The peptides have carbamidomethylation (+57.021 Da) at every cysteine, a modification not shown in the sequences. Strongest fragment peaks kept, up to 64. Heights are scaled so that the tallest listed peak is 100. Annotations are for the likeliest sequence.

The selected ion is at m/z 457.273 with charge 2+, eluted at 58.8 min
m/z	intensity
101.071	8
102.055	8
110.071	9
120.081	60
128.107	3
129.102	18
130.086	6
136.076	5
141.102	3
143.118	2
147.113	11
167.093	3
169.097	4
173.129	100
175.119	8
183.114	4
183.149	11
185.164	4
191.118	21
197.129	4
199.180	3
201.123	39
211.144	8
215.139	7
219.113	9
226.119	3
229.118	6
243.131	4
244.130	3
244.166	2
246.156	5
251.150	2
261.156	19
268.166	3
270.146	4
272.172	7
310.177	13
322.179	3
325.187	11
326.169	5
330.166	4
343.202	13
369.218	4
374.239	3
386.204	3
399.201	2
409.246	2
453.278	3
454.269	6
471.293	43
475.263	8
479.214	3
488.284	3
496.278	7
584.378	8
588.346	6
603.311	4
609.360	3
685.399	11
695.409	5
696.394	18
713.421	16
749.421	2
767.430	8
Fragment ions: 147.113 y1 | 261.156 y2 | 374.239 y3 | 471.293 y4 | 584.378 y5 | 713.421 y6 | 201.123 b2 | 330.166 b3 | 767.430 b7 | 129.102 y1-H2O | 130.086 y1-NH3 | 244.130 y2-NH3 | 454.269 y4-NH3 | 695.409 y6-H2O | 696.394 y6-NH3 | 183.114 b2-H2O | 749.421 b7-H2O | 173.129 a2 | 183.149 internal-LP-CO | 211.144 internal-LP | 229.118 internal-VE | 325.187 internal-PLN | 102.055 Imm-E
Potential peptides: {"TVELPLNK": "99%"}
Molecular formula: C41H72N10O13
Matched intensity: 56%
Backbone bonds with an ion: 6 of 7
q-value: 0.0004

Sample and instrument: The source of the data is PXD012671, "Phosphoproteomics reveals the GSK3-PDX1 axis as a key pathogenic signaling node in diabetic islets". The study covers Homo sapiens and Mus musculus. Recorded for this sample: material: pancreatic islets. Protease for the digest: trypsin. The instrument was Q Exactive, and the fragmentation method was HCD.